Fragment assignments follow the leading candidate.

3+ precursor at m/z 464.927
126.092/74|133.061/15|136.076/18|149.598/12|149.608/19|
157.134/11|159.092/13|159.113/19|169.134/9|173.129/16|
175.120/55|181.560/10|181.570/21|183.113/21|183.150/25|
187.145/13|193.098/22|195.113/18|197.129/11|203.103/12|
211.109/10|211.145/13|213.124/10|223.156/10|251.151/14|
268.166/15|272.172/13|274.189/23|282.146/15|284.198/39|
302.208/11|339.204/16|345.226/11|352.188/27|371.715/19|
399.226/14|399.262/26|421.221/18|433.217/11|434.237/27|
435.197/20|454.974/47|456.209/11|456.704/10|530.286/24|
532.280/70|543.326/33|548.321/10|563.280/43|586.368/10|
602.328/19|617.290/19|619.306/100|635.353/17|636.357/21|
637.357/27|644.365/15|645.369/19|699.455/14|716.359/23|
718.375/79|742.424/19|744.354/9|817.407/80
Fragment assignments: no assignments
Candidate: unidentified
Precursor neutral mass: 1391.759 Da

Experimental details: Material from Saccharomyces cerevisiae was analysed. The sample: material: cells; medium: medium lacking leucine and uracil. Enzymatic digestion was performed using trypsin. Data were collected with HCD fragmentation on Orbitrap Eclipse.